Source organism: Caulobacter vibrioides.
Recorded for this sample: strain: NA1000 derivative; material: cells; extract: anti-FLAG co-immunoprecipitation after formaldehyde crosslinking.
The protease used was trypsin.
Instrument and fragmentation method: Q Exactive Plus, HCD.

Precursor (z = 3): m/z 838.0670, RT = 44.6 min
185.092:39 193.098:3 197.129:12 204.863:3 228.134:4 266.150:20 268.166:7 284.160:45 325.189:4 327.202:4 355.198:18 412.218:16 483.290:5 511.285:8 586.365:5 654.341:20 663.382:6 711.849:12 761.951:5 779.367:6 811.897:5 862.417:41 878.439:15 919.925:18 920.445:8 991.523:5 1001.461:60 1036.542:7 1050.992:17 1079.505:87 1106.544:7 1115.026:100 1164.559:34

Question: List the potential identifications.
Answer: SPVAGVYDTAEDRDSAYEILQGR - 99%

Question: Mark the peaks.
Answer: b_2 = 185.092, internal PV = 197.129, internal VAG = 228.134, b_3-H2O = 266.150, internal PVA = 268.166, b_3 = 284.160, internal PVAG = 325.189, a_4 = 327.202, b_4 = 355.198, b_5 = 412.218, a_6 = 483.290, b_6 = 511.285, y_5 = 586.365, y_11++ = 654.341, y_12++ = 711.849, y_14++ = 811.897, y_15++ = 862.417, y_16++ = 919.925, y_17++ = 1001.461, y_9 = 1036.542, y_18++ = 1050.992, y_19++ = 1079.505, y_20++ = 1115.026, y_21++ = 1164.559

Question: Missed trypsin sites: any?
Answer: Total missed: 1 (after R13).

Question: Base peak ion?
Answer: Identity of m/z 1115.026: y_20++ - the last 20 residues (AGVYDTAEDRDSAYEILQGR), charge 2+.

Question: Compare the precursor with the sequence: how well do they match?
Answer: By calculation the m/z is 838.0699, which means an error of -3.4 ppm.

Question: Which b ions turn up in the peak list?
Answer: b2, b3, b4, b5 and b6.